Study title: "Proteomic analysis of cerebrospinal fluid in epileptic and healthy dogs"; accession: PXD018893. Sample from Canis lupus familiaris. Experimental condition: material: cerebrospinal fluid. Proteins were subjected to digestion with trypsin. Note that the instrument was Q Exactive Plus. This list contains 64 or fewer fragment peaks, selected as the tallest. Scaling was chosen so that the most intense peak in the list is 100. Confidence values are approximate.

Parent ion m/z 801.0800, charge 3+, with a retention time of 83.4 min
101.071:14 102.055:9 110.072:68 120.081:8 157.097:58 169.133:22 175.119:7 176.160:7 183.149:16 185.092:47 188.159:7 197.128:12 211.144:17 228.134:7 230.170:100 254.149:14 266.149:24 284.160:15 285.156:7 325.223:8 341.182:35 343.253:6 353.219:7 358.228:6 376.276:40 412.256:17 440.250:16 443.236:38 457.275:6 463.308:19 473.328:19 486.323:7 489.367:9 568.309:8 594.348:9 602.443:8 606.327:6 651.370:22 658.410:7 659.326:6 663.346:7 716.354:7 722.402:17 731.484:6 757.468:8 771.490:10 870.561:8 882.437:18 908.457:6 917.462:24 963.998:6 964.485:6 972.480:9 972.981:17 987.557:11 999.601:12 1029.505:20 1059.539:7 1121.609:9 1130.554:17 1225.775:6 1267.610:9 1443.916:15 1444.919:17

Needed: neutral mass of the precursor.
Multiplying (m/z − 1.00728) by 3 gives a neutral mass of 2400.218 Da.

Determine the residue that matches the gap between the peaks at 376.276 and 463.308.
With a residue mass of 87.032, serine (S) matches the gap of 87.032.

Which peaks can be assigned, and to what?
y1 +K[TMT6plex] at 376.276, y2 +S at 463.308, y3 +M at 594.348, y4 +G at 651.370, y5 +A at 722.402, y6 +C[Carbamidomethyl] at 882.437, y7 +F at 1029.505, y8 +T at 1130.554, y9 +H at 1267.610, y14^2 at 917.462, y17^2 +GVQ at 1059.539, b2 +SP at 185.092, b3 +V at 284.160, b4 +G at 341.182, b5 +V at 440.250, b6 +Q at 568.309, y14-18^2 at 908.457, y15-18^2 at 972.480, y15-17^2 at 972.981, b3-18 at 266.149, b10-18 at 987.557, a2 at 157.097, a5 at 412.256, int. PV-28 at 169.133, int. PI-28 at 183.149, int. PV at 197.128, int. PI at 211.144, int. VQ at 228.134, int. PVG at 254.149, int. GVQ at 285.156, int. PVGV at 353.219, imm. Q at 101.071, imm. E at 102.055, imm. H at 110.072, imm. F at 120.081, tag ion at 230.170

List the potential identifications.
SPVGVQPILNEHTFC[Carbamidomethyl]AGMSK[TMT6plex]
Confidence: 99%
Competing matches: nothing close

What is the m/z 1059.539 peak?
The peak at m/z 1059.539 comes from y17^2, that is, the last 17 residues (GVQPILNEHTFCAGMSK), charge 2+.